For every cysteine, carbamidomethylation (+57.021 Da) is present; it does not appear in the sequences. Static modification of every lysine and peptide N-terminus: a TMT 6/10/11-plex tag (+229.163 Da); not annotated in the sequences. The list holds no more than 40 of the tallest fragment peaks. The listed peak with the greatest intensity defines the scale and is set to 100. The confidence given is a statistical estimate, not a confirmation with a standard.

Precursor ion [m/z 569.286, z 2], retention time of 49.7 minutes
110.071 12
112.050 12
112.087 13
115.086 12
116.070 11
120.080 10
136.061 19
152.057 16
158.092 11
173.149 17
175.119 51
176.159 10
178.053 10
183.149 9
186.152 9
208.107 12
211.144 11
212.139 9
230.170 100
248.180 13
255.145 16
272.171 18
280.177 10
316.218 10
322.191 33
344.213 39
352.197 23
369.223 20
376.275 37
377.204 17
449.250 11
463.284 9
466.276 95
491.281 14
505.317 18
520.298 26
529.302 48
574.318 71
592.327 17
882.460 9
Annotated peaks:
112.087: immonium R-NH3
120.080: immonium F
158.092: y1-NH3
175.119: y1
230.170: whole tag
255.145: y2-NH3
272.171: y2
316.218: a1
344.213: b1
352.197: y3-NH3
369.223: y3
449.250: y4-NH3
463.284: a2
466.276: y4
491.281: b2
520.298: prec-H3PO4²⁺
574.318: b3-H3PO4
Best candidate: NFT[Phospho]PPPR - 0.99
Modifications: phosphorylation on T3 | Formula: C46[13C]4H78N12[15N]O15P | Theoretical neutral mass: 1136.5583 Da | Matched intensity: 59% | Bond coverage: 6 of 6 | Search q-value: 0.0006 | From protein: Protein jagged-2 (JAG2, Q9Y219) | Location: 1153-1159 | Taxon: Homo sapiens | Order not shown by the fragments: none

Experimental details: The sample under study is from Homo sapiens. Peptides were generated by digestion with trypsin. Spectra from Q Exactive.